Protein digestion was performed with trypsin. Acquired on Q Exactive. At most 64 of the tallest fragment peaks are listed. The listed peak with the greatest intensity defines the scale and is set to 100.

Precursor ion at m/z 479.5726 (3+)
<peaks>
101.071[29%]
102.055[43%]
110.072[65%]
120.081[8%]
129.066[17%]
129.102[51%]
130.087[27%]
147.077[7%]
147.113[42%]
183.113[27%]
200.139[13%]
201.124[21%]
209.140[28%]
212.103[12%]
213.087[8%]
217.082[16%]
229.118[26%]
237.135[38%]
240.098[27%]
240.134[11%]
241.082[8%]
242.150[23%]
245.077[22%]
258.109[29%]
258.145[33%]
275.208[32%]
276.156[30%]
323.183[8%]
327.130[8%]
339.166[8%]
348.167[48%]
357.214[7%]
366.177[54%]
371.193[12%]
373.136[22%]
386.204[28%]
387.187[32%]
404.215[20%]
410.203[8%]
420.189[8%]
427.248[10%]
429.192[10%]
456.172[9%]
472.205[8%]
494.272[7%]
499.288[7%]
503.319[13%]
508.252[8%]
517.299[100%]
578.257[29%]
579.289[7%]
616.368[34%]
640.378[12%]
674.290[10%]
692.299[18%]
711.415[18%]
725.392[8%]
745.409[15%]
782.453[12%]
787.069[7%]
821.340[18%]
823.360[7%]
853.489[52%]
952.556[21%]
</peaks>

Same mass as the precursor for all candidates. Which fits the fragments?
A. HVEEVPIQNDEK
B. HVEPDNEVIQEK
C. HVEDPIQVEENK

Candidate B, HVEPDNEVIQEK.

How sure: 99%
Peaks accounted for: 147.11 (y1) | 276.16 (y2) | 404.22 (y3) | 517.30 (y4) | 616.37 (y5) | 745.41 (y6) | 237.14 (b2) | 366.18 (b3) | 578.26 (b5) | 692.30 (b6) | 821.34 (b7) | 129.10 (y1-H2O) | 130.09 (y1-NH3) | 258.15 (y2-H2O) | 386.20 (y3-H2O) | 387.19 (y3-NH3) | 499.29 (y4-H2O) | 348.17 (b3-H2O) | 674.29 (b6-H2O) | 508.25 (b9-H2O²⁺) | 209.14 (a2) | 201.12 (internal VE-CO) | 213.09 (internal PD) | 229.12 (internal VE) | 240.10 (internal QE-H2O) | 242.15 (internal IQ) | 258.11 (internal QE) | 327.13 (internal PDN) | 371.19 (internal IQE) | 456.17 (internal EPDN) | 101.07 (imm Q) | 102.06 (imm E) | 110.07 (imm H)